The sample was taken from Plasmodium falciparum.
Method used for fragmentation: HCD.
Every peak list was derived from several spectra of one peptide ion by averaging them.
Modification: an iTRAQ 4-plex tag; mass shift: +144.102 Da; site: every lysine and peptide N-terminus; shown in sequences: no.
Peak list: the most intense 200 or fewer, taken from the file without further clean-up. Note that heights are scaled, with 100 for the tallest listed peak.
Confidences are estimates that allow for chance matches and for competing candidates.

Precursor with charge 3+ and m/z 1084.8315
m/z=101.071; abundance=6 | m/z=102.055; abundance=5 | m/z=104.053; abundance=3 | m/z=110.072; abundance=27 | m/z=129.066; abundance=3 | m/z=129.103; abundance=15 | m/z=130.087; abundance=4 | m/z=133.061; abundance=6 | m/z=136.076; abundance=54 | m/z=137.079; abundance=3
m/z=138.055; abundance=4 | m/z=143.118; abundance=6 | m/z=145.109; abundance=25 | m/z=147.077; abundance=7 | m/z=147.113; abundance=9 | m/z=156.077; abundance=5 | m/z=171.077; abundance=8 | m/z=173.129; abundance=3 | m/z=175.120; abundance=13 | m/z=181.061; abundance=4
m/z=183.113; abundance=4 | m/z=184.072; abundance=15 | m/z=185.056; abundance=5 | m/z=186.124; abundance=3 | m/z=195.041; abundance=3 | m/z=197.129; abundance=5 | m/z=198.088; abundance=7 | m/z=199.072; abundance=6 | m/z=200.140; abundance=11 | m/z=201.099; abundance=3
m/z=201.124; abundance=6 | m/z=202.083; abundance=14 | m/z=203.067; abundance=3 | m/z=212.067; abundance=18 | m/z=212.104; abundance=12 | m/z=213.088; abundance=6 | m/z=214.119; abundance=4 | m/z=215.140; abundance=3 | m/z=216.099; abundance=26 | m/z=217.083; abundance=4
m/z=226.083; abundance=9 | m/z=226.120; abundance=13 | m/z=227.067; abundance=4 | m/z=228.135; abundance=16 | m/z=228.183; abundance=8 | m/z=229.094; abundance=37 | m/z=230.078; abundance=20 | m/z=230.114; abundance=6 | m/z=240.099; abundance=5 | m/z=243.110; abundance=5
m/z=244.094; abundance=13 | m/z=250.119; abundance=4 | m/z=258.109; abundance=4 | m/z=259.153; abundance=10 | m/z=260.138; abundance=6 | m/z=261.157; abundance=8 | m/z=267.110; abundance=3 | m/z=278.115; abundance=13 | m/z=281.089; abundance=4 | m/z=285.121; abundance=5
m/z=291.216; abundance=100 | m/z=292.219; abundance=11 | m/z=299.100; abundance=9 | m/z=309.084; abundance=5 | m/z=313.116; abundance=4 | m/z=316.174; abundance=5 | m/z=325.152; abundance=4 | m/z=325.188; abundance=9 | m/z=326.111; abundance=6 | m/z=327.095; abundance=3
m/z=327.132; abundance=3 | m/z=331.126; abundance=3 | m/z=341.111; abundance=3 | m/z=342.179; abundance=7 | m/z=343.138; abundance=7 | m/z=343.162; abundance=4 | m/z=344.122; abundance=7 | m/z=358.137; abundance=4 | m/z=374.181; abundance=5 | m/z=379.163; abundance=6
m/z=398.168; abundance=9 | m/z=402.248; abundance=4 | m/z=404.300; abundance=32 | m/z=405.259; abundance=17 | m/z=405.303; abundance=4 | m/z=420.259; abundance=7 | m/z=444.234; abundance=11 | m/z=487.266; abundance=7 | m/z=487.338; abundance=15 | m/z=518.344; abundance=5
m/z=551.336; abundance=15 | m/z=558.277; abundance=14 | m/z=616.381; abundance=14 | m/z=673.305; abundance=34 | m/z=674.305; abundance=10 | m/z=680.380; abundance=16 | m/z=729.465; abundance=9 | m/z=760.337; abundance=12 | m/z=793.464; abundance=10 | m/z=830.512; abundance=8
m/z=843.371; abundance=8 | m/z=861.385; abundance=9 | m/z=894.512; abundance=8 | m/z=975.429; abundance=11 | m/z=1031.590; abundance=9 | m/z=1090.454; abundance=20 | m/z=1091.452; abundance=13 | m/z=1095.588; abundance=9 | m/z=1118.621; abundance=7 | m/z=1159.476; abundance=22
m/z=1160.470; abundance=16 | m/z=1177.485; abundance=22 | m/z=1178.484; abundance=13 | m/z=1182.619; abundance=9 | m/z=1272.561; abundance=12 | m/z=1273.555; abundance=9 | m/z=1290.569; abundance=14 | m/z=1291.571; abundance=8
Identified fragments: y(1) (291.216) | y(2) (404.300) | y(3) (551.336) | y(4) (680.380) | y(5) (793.464) | y(6) (894.512) | y(8) (1095.588) | y(9) (1182.619) | b(2) (316.174) | b(3) (444.234) | b(4) (558.277) | b(5) (673.305) | b(6) (760.337) | b(7) (861.385) | b(8) (975.429) | b(9) (1090.454) | b(10) (1177.485) | b(11) (1290.569) | y(3)-CH4SO (487.338) | y(4)-CH4SO (616.381) | y(5)-CH4SO (729.465) | y(6)-CH4SO (830.512) | y(8)-CH4SO (1031.590) | y(9)-CH4SO (1118.621) | b(7)-H2O (843.371) | b(10)-H2O (1159.476) | b(11)-H2O (1272.561) | int(TND-H2O) (313.116) | int(TND) (331.126) | int(QND) (358.137) | int(YNT) (379.163) | Imm-Q (101.071) | Imm-E (102.055) | Imm-M (104.053) | Imm-Y (136.076) | tag ion (145.109) | Imm-Y 13C (137.079) | y(1) 13C (292.219) | y(2) 13C (405.303) | b(5) 13C (674.305) | b(9) 13C (1091.452) | b(10)-H2O 13C (1160.470) | b(10) 13C (1178.484) | b(11)-H2O 13C (1273.555) | b(11) 13C (1291.571)
Proposed peptide: GNQNDSTNDSIYNTSSNNSSNTLEM[Oxidation]LK, probability 99%
Molecular formula: C124[13C]6H210N38[15N]2O55S
Theoretical neutral mass: 3251.4728 Da
Explained intensity: 53%
Cleavages seen: 18 of 26